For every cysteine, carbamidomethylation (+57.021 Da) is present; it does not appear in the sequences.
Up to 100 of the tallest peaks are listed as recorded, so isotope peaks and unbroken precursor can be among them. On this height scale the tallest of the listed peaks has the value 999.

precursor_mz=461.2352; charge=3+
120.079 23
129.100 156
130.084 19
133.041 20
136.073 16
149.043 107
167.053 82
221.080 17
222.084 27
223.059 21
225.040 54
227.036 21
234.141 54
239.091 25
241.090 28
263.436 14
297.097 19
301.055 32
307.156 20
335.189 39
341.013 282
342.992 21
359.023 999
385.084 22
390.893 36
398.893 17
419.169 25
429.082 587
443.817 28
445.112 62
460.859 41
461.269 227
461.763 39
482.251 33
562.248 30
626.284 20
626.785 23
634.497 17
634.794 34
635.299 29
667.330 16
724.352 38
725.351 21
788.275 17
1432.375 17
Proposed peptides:
- LKQQCGGQFTSK (90%)
Elemental formula: C58H96N18O19S | Precursor mass error: +1.3 ppm | Intensity explained: 15% | Observed mass: 1380.684 Da
Marked peaks: 234.141: y2 | 335.189: y3 | 482.251: y4 | 667.330: y6 | 724.352: y7 | 634.794: y11(2+) | 129.100: y1-H2O | 130.084: y1-NH3 | 626.284: y11-NH3(2+) | 120.079: immonium F | 133.041: immonium C(cam) | 626.785: y11-NH3(2+) 13C | 635.299: y11(2+) 13C | 725.351: y7 13C

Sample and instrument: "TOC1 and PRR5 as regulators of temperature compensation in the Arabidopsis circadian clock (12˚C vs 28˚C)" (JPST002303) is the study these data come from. Sampled organism(s): Arabidopsis thaliana. The digest was prepared with trypsin. Instrument used: Orbitrap Exploris 480. Fragmentation used: HCD.